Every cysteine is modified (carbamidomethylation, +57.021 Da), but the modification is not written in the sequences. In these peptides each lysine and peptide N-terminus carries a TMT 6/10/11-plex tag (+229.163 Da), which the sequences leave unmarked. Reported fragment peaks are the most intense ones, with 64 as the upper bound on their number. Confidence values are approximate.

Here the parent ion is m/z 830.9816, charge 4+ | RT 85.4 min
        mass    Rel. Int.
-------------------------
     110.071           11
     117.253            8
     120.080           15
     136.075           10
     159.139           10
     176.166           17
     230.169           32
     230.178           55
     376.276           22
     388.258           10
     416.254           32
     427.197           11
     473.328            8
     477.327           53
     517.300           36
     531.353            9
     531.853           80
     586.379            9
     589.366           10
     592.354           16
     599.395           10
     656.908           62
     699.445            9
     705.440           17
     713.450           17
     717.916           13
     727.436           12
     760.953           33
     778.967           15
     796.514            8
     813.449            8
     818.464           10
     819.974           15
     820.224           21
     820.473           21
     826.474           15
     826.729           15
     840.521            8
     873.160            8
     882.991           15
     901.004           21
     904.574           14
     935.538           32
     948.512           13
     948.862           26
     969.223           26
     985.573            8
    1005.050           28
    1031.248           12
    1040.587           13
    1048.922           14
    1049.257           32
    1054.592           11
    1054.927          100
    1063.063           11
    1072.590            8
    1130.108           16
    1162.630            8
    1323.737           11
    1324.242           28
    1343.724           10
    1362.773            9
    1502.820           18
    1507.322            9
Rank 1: WTPIIKDIMEDTIEDKLDTK
ID confidence: 90%
Alternative assignments: nothing close
Modifications: only the fixed ones | Elemental formula: C139[13C]16H254N28[15N]4O44S | Calculated mass: 3319.8761 Da | Explained intensity: 57% | Backbone bonds with an ion: 16 of 19 | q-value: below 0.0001 | From protein: Syntaxin-binding protein 1 (Stxbp1, O08599) | Taxon: Mus musculus | Residues the ladder does not order: P3-I4, T12-E14
Peak labels: [(531.85, "y5^2"), (656.91, "b7^2"), (477.33, "y2"), (517.30, "b2"), (760.95, "y9^2"), (230.17, "intact tag"), (416.25, "b1"), (935.54, "y18^3"), (1005.05, "y13^2"), (948.86, "b18^3"), (969.22, "y19^3"), (376.28, "y1"), (901.00, "b11^2"), (713.45, "b8^2"), (705.44, "y4"), (592.35, "y3"), (1130.11, "b15^2"), (826.47, "p-H2O^4"), (826.73, "p-NH3^4"), (778.97, "b9^2"), (882.99, "y11^2"), (948.51, "y12^2"), (727.44, "b4"), (818.46, "y10^2"), (589.37, "y6^2"), (388.26, "a1"), (599.40, "b6^2"), (699.45, "a4"), (586.38, "internal IKD"), (840.52, "b5"), (796.51, "internal PIIKD"), (1072.59, "b14^2")]

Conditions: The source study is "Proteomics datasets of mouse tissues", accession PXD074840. Sample origin: Mus musculus. Experimental condition: strain: C57BL/6N; sex: male and female mixed in TMT set. Protein cleavage by trypsin. The fragmentation method was HCD, and the measurements were made on Orbitrap Exploris 240.